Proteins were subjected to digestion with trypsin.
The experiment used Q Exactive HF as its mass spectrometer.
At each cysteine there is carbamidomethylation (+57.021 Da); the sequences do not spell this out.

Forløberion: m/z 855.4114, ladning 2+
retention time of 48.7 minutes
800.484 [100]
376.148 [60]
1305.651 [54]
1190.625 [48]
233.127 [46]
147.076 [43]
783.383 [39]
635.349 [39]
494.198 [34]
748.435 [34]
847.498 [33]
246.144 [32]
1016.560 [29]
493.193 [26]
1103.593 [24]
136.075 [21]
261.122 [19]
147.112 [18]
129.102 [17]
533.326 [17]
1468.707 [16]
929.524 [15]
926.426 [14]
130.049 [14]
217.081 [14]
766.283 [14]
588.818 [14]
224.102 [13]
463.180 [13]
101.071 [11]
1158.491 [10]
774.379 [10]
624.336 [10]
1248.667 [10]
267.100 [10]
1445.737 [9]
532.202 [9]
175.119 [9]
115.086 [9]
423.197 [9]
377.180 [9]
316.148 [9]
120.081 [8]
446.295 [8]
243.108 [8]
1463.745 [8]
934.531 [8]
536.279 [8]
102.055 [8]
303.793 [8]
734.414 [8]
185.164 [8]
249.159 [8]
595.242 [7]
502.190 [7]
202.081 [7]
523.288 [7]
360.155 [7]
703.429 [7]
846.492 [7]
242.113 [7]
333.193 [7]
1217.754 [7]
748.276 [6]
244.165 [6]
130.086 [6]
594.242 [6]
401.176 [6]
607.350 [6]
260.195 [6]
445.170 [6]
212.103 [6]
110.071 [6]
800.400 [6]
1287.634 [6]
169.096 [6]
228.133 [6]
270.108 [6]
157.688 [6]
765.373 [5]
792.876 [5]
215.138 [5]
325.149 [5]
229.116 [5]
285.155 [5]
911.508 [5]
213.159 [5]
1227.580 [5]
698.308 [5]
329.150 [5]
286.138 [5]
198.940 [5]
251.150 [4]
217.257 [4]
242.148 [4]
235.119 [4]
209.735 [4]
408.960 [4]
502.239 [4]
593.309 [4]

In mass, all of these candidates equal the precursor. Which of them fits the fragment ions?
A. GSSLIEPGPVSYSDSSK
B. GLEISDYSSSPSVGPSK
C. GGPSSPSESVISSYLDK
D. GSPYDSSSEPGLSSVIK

Final answer: D, GSPYDSSSEPGLSSVIK.

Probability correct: 99%
Ion assignments: Imm-E 102.055, y1-H2O 129.102, y1-NH3 130.086, Imm-Y 136.075, y1 147.112, b3-H2O 224.102, b3 242.113, y2 260.195, PYD internal 376.148, y4 446.295, SPYD internal 463.180, b5-H2O 502.190, y5 533.326, y7 703.429, y15-H2O^2+ 774.379, y15^2+ 783.383, y8 800.484, y9-H2O 911.508, y9 929.524, y10 1016.560, y11 1103.593, y12 1190.625, y13-H2O 1287.634, y13 1305.651, y14 1468.707